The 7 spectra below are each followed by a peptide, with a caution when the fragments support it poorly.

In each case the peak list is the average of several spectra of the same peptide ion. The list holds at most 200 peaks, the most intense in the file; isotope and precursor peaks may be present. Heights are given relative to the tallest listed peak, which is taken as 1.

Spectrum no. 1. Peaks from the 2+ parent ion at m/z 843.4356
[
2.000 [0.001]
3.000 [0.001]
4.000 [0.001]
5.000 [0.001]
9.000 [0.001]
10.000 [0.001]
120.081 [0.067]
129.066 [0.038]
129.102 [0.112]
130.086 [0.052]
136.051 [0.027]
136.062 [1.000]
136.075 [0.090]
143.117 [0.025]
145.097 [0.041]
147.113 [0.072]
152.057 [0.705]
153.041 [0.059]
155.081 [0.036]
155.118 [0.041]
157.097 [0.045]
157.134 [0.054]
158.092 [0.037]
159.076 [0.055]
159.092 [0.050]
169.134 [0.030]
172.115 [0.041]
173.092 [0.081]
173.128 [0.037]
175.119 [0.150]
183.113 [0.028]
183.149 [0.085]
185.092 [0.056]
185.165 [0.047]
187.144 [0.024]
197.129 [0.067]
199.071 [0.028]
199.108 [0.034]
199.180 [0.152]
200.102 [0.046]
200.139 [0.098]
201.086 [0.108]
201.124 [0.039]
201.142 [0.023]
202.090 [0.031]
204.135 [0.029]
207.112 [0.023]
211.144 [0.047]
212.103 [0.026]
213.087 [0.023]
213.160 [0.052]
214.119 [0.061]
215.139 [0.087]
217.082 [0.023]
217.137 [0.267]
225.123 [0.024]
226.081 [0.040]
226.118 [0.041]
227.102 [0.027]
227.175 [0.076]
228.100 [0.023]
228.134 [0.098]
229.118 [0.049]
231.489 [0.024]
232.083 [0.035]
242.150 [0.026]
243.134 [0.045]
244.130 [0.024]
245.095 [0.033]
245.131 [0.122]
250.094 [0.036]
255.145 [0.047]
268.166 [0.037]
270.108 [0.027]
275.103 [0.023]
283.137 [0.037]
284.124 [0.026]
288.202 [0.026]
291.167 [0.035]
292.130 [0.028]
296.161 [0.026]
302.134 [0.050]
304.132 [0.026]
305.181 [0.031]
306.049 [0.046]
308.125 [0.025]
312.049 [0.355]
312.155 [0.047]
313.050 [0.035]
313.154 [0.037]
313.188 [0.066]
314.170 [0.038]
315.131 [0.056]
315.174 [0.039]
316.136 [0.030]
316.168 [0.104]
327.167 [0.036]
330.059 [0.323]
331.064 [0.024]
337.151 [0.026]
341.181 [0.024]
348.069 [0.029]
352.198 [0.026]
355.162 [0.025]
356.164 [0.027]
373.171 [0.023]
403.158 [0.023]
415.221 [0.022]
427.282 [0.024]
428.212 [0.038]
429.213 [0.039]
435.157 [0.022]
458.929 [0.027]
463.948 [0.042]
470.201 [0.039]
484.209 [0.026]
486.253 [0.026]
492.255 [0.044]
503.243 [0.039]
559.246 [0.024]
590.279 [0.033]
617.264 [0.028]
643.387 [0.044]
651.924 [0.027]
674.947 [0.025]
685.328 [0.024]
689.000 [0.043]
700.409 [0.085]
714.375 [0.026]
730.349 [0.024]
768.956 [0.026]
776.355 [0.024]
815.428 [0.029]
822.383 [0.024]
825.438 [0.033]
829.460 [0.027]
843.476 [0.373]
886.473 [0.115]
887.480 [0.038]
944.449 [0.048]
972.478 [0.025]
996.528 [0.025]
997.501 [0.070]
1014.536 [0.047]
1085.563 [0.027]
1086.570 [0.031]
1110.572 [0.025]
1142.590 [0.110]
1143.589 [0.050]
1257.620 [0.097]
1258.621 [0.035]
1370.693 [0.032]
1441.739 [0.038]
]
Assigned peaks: y1 +R = 175.119, y2 +L = 288.202, y6 = 643.387, y7 +G = 700.409, y8 +E = 829.460, y9 +G = 886.473, y10 +Q = 1014.536, y11 +A = 1085.563, y12 +G = 1142.590, y13 +D = 1257.620, y14 +L = 1370.693, y15 +A = 1441.739, b2 +MI = 245.131, b3 +A = 316.168, y1-NH3 = 158.092, y10-H2O = 996.528, y10-NH3 = 997.501, a2 = 217.137, y9+i = 887.480, y11+i = 1086.570, y12+i = 1143.589, y13+i = 1258.621
Call: MIALDGAQGEGGGQILR [0.99]
Calculated mass: 1684.8567 Da

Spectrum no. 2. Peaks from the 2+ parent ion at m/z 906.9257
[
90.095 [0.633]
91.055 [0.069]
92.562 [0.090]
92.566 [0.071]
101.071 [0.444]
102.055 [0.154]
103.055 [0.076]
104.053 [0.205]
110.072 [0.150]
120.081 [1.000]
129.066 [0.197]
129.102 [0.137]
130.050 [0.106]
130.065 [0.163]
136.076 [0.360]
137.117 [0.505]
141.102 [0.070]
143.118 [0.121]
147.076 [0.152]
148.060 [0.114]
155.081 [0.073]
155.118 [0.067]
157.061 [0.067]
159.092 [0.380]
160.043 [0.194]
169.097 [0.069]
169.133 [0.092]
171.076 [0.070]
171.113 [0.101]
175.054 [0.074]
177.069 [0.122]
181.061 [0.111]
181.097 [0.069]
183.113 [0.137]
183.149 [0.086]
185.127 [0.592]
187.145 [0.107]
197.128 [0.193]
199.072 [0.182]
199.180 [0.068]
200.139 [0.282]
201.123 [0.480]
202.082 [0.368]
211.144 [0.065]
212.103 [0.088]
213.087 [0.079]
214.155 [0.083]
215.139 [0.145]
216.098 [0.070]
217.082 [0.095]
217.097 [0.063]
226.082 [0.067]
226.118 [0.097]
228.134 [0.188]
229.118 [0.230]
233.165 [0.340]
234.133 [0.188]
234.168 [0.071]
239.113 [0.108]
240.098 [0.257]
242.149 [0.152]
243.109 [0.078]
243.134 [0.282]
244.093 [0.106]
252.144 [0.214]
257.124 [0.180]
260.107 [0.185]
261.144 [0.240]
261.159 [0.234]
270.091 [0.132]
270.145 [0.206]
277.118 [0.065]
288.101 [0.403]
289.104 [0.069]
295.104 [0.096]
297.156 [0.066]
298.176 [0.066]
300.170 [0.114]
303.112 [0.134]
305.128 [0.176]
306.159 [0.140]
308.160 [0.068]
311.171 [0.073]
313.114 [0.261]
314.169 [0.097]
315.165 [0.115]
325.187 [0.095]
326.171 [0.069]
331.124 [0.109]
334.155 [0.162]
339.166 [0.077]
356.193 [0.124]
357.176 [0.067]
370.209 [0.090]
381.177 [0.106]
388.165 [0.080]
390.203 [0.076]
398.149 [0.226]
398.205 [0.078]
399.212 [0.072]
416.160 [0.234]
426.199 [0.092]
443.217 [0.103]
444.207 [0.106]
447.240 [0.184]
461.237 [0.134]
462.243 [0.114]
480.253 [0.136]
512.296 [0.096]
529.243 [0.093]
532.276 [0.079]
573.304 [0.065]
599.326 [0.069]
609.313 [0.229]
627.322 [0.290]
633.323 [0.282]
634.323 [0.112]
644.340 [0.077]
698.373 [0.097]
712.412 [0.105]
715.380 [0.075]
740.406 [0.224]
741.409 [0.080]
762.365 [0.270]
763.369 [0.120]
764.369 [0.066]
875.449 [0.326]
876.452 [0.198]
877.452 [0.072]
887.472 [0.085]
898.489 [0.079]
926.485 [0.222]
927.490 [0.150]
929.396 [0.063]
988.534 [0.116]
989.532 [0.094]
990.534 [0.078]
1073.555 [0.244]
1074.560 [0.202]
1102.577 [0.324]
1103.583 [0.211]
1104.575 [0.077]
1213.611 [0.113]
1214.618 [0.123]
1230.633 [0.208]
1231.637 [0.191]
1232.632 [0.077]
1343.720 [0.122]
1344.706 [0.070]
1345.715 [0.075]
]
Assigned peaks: b4-H2O = 529.243, immonium Q = 101.071, immonium E = 102.055, immonium M = 104.053, immonium F = 120.081
Call: (mmts)-MQQLQNIIETAFER(mmts) [0.60]

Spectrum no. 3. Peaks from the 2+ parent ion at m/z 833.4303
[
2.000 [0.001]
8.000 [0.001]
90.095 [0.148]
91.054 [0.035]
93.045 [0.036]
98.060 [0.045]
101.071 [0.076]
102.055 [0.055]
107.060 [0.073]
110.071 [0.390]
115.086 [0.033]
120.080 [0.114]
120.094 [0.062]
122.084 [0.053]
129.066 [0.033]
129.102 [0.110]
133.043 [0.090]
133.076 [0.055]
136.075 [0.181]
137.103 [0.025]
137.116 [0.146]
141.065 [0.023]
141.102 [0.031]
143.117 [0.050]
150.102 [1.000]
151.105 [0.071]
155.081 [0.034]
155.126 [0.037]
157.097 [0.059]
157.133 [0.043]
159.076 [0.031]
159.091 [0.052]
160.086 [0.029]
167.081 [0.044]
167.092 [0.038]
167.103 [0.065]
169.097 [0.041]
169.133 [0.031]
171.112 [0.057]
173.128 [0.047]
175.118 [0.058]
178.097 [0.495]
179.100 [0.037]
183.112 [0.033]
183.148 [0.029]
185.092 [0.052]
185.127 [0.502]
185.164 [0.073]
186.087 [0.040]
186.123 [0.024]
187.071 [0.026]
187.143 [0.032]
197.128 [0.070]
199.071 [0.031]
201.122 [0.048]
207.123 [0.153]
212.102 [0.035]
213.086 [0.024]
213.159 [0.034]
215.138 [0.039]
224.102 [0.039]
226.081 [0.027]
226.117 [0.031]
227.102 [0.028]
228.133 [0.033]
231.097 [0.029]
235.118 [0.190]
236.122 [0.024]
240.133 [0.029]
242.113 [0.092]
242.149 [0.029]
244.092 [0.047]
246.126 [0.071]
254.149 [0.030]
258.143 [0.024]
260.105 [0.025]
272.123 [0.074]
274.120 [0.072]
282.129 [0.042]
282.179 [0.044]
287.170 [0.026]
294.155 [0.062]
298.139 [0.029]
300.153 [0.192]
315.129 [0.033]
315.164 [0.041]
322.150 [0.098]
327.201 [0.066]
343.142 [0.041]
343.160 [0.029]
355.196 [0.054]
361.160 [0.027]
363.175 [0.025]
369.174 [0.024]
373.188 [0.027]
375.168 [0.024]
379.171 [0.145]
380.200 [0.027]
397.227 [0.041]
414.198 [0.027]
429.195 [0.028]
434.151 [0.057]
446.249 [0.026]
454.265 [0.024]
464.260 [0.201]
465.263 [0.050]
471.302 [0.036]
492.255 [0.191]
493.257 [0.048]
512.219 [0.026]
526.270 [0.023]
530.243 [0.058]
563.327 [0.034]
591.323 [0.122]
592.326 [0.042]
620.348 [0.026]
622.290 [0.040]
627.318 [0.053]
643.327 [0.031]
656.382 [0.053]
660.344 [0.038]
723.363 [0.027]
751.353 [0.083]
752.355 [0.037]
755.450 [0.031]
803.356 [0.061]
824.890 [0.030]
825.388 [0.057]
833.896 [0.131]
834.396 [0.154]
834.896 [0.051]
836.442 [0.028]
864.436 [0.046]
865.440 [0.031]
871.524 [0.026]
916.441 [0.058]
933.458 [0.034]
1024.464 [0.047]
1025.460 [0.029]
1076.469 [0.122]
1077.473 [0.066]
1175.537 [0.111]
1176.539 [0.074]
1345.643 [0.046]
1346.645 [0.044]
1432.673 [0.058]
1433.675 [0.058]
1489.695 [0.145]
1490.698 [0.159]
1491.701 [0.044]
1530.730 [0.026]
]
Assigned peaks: y1 +K(+8) = 155.126, y3 +NQ = 397.227, y4 +E = 526.270, y5 +T = 627.318, b3 +GDV = 272.123, b4 +A = 343.160, b5 +A = 414.198, y1-H2O = 137.116, y3-NH3 = 380.200, b8-NH3 = 723.363, a4 = 315.164, prec-NH3²⁺ = 824.890, immonium Q = 101.071, immonium E = 102.055, prec-NH3²⁺+i = 825.388
Call: GDVAALNVDALTENQK(+8) [0.90]
Calculated mass: 1664.8461 Da

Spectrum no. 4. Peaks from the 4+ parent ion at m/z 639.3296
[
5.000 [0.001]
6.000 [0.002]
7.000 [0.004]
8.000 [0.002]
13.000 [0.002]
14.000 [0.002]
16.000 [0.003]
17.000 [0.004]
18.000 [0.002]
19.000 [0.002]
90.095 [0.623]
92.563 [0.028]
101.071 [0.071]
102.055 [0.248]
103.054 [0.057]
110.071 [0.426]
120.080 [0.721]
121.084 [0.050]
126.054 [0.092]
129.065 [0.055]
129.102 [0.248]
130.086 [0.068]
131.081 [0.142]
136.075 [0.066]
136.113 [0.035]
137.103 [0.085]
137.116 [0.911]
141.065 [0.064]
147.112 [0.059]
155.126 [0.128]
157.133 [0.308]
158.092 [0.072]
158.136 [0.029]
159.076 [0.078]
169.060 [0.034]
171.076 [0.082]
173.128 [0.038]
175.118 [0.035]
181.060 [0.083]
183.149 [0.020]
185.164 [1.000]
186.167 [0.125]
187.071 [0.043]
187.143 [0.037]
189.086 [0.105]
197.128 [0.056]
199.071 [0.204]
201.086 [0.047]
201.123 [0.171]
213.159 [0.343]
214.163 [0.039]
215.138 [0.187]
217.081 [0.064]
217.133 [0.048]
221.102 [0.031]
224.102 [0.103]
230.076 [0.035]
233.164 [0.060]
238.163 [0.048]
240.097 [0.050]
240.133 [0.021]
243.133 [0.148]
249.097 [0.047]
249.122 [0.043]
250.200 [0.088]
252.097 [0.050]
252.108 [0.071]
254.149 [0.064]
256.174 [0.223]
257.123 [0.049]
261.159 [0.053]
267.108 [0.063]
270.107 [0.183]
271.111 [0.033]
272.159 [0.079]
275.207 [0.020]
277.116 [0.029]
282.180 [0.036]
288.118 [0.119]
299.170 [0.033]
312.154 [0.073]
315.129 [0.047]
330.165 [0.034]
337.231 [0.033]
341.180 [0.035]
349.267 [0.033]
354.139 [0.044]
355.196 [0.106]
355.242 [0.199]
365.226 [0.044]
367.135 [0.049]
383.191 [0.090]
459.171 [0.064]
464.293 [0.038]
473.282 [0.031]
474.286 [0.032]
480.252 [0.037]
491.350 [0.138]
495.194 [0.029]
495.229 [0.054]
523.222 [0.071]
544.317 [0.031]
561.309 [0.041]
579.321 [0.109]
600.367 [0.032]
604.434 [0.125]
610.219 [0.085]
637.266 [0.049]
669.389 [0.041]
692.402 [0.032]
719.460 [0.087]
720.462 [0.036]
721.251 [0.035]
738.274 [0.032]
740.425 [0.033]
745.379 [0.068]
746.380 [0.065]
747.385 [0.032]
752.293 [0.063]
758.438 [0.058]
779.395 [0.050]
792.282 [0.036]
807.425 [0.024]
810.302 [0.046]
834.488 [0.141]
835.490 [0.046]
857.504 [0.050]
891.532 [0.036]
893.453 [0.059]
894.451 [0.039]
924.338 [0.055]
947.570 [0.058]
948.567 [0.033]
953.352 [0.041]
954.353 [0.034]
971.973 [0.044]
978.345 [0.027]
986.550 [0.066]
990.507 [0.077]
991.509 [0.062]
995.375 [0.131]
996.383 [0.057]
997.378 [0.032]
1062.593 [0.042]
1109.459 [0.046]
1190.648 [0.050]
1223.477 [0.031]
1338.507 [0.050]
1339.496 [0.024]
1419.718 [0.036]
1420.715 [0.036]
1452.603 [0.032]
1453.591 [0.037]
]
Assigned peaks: y1 +K(+8) = 155.126, y2 +T = 256.174, y3 +V = 355.242, y4 +K(+8) = 491.350, y5 +L = 604.434, y6 +D = 719.460, y7 +D = 834.488, y8 +I = 947.570, y8²⁺ = 474.286, y9 +D = 1062.593, y11 +GA = 1190.648, y13 +ND = 1419.718, b2 +VL = 213.159, y1-H2O = 137.116, y2-H2O = 238.163, y3-H2O = 337.231, a2 = 185.164, SAI-H2O internal = 254.149, ANA internal = 257.123, ESA-H2O internal = 270.107, SAI internal = 272.159, ESA internal = 288.118, IAN internal = 299.170, LES-H2O internal = 312.154, NAE internal = 315.129, LES internal = 330.165, LK(+8)V internal = 349.267, DLK(+8) internal = 365.226, HND internal = 367.135, DIDD internal = 459.171, DLK(+8)V internal = 464.293, DDLK(+8) internal = 480.252, immonium E = 102.055, immonium H = 110.071, a2+i = 186.167, b2+i = 214.163, ESA-H2O internal+i = 271.111, y6+i = 720.462, y7+i = 835.490, y8+i = 948.567, y13+i = 1420.715
Call: VLESAIANAEHNDGADIDDLK(+8)VTK(+8) [0.99]
Calculated mass: 2553.2893 Da

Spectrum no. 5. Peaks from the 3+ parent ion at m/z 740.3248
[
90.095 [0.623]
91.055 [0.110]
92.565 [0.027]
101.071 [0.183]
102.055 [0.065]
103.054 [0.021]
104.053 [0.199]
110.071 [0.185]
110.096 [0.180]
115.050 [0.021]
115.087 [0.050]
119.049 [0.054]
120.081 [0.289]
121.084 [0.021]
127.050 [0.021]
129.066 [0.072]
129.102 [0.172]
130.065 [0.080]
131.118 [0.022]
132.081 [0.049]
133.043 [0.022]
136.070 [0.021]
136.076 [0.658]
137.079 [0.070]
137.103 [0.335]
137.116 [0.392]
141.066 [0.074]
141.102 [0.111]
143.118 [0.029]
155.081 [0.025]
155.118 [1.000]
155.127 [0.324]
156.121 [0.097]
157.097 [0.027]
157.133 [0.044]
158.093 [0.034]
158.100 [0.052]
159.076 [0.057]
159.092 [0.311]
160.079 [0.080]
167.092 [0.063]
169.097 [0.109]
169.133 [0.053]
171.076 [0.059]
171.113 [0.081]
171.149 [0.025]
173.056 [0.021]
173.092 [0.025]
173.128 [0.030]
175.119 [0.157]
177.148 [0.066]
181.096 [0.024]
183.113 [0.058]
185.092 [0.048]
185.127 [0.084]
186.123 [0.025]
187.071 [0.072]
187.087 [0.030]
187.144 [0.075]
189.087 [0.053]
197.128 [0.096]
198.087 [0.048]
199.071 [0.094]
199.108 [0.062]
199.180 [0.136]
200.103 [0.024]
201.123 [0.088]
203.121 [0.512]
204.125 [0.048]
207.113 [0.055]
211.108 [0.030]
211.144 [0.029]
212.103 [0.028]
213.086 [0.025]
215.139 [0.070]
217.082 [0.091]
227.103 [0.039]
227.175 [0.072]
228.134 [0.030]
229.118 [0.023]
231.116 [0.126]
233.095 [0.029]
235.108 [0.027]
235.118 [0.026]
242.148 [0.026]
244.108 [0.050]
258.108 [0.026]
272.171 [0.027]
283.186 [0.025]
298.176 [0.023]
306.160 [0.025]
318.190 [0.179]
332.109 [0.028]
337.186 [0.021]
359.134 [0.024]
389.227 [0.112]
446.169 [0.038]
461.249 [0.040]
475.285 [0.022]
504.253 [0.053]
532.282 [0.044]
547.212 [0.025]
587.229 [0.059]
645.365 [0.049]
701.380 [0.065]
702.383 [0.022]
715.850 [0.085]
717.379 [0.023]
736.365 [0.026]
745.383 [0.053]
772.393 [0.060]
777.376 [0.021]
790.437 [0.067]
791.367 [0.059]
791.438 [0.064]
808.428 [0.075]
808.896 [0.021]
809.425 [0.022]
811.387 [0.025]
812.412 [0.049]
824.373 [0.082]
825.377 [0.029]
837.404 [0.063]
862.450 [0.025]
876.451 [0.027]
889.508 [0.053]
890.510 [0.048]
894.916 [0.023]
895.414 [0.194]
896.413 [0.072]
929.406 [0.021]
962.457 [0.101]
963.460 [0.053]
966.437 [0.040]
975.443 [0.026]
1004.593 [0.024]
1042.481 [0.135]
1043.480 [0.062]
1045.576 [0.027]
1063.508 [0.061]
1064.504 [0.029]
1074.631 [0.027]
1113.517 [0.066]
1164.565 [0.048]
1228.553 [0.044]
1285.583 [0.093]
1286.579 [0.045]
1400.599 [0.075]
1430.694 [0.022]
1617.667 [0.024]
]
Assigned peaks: b2 +VM = 231.116, a2 = 203.121, immonium E = 102.055, immonium M = 104.053, immonium F = 120.081, immonium Y = 136.076, immonium W = 159.092, immonium F+i = 121.084, immonium Y+i = 137.079, a2+i = 204.125
Call: VMTDN(deam)GWFAAR(cit)PSGTEDAYK(deam) [0.60]

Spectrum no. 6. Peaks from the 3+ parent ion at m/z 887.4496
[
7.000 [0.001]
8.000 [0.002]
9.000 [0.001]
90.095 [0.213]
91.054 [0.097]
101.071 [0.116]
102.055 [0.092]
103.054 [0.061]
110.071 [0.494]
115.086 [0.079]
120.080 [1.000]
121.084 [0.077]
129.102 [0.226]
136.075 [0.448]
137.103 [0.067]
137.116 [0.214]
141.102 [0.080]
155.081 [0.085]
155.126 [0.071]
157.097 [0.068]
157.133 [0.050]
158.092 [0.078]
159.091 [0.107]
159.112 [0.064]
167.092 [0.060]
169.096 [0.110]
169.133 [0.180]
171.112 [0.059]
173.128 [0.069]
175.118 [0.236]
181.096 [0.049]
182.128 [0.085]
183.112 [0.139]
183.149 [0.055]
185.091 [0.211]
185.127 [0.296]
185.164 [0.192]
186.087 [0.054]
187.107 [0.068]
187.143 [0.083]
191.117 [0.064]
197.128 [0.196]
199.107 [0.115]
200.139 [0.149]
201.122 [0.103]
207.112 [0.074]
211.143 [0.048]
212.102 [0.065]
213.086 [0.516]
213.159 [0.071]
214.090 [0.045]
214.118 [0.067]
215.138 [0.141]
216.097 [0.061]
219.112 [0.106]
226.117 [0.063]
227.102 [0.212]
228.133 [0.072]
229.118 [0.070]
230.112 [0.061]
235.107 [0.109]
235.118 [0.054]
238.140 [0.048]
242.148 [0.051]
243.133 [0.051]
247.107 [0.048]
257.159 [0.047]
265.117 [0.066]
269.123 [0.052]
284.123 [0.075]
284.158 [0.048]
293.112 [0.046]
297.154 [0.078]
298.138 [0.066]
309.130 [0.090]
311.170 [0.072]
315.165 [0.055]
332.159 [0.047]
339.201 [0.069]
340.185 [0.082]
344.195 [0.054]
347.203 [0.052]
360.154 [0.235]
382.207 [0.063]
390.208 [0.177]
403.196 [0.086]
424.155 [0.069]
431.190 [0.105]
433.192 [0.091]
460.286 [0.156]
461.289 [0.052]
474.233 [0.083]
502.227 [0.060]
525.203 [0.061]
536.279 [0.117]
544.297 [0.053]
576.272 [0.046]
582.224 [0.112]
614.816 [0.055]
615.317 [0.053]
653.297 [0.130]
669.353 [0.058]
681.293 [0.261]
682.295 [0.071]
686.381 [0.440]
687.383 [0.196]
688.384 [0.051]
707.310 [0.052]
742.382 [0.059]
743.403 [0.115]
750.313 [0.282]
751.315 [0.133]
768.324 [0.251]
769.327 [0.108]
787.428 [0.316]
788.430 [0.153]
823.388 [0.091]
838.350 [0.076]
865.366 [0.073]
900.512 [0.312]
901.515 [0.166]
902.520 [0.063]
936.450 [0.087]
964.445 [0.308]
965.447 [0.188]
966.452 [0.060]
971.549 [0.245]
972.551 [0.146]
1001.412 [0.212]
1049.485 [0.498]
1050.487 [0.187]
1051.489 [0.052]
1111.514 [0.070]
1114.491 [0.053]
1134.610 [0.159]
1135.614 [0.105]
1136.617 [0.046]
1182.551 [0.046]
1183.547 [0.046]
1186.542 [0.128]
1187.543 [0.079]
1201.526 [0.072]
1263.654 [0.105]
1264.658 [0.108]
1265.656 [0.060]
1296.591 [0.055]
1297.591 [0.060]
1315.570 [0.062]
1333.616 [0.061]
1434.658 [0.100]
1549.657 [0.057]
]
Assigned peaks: y1 +R(+10) = 185.127, y4 +HVD = 536.279, y7 +ASE = 823.388, y9 +PE = 1049.485, y10 +H = 1186.542, y11 +F = 1333.616, y12 +T = 1434.658, b2 +IV = 213.159, y7-H2O²⁺ = 403.196, a2 = 185.164, AAA internal = 214.118, GAS internal = 216.097, PEA internal = 298.138, PDF internal = 360.154, PDFA internal = 431.190, PDFAA internal = 502.227, immonium E = 102.055, immonium H = 110.071, immonium F = 120.080, immonium F+i = 121.084, y9+i = 1050.487, y9+2i = 1051.489, y10+i = 1187.543
Call: IVPDFAAAGASIITFHPEASEHVDR(+10) [0.90]
Calculated mass: 2659.3270 Da

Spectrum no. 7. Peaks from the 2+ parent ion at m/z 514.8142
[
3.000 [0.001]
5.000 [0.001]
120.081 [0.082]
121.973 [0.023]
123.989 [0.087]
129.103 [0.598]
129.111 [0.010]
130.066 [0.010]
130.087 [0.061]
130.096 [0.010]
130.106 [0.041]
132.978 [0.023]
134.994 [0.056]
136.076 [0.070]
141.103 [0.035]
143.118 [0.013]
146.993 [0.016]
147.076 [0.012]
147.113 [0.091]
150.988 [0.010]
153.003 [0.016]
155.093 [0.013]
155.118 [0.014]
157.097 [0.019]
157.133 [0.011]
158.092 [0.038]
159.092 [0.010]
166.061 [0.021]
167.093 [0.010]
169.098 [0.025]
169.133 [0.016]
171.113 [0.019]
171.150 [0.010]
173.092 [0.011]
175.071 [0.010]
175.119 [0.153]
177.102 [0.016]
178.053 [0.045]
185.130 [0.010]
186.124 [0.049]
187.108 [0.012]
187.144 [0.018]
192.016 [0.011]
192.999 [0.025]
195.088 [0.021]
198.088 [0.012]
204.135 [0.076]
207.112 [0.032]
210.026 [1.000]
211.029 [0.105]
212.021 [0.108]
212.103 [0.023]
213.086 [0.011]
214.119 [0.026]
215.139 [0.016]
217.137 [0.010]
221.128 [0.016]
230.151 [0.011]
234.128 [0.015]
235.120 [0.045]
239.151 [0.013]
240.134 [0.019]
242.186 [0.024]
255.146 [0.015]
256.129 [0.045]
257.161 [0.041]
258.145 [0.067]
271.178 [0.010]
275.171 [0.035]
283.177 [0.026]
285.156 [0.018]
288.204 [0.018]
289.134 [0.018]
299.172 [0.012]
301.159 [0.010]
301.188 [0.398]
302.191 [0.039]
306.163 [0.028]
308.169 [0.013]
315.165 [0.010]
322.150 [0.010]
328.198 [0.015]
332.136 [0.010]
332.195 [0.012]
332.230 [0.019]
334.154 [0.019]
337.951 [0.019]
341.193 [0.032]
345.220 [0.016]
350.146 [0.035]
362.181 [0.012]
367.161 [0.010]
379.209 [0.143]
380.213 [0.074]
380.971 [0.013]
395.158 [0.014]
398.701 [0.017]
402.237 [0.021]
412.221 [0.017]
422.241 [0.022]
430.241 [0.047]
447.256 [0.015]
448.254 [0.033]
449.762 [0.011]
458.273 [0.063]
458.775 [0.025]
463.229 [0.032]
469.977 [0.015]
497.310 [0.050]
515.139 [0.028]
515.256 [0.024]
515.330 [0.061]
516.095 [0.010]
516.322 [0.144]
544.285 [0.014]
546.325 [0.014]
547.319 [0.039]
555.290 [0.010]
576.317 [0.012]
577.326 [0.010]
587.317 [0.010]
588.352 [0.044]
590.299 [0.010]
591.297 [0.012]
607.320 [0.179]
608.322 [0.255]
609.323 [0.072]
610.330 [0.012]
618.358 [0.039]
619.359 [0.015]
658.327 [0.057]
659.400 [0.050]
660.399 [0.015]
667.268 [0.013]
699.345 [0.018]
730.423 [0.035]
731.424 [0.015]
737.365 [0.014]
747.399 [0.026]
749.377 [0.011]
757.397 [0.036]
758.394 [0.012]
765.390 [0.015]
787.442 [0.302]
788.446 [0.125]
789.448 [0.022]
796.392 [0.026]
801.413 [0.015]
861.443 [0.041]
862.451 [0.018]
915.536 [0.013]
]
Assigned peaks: y1 +R = 175.119, y2 +L = 288.204, y3 +G = 345.220, y6 +GSV = 588.352, y8 +AA = 730.423, y9 +G = 787.442, y10 +K = 915.536, y10²⁺ = 458.273, b2 +IK = 242.186, y1-NH3 = 158.092, y2-NH3 = 271.178, y3-NH3 = 328.198, y5-H2O²⁺ = 257.161, y10-NH3²⁺ = 449.762, immonium R = 129.111, y10²⁺+i = 458.775, y8+i = 731.424, y9+i = 788.446, y9+2i = 789.448
Call: IKGAAGSVGLR [0.90]
Calculated mass: 1027.6138 Da

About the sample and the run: The sample was sourced from Escherichia coli. These are HCD spectra.